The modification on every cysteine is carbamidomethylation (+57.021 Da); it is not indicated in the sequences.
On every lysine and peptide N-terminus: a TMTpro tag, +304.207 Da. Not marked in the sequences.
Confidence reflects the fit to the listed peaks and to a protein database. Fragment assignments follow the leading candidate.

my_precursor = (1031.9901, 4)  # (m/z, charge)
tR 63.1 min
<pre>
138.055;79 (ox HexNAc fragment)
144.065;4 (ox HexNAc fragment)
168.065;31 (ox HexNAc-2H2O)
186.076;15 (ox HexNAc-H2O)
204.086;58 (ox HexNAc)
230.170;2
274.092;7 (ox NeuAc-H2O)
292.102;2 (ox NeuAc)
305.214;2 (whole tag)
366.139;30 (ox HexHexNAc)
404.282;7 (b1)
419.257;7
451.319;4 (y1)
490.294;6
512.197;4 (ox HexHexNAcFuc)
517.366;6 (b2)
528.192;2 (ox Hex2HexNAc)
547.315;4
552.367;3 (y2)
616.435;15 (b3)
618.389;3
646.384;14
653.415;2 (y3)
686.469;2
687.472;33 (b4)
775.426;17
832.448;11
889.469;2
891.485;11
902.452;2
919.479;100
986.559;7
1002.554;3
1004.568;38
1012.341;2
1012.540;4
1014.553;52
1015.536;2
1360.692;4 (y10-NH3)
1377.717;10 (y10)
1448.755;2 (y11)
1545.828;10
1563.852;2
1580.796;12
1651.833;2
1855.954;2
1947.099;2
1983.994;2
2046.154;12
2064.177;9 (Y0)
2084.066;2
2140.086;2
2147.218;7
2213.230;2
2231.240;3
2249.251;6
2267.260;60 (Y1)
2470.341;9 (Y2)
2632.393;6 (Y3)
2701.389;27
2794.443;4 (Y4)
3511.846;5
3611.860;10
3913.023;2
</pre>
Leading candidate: VLVAPPSEEAN(+2059.73)TTK picked at isotope +1
Estimated probability: 0.90
Elemental formula: C158[13C]14H285N23[15N]4O86; Monoisotopic mass: 4122.9109 Da; Observed mass: 4123.931 Da (M+1 peak)

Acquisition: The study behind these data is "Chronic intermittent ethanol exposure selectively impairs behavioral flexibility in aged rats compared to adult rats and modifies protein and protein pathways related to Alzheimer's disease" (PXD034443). Sample from Rattus norvegicus. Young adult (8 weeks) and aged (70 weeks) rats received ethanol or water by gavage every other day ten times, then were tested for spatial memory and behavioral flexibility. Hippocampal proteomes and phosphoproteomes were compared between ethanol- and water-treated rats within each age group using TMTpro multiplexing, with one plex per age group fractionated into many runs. Conditions of this sample: material: hippocampus; time: aged (70 weeks old at start); tmt mix: ethanol gavage and water gavage rats; fraction: 24. Proteins were subjected to digestion with trypsin. Instrument used: Q Exactive HF.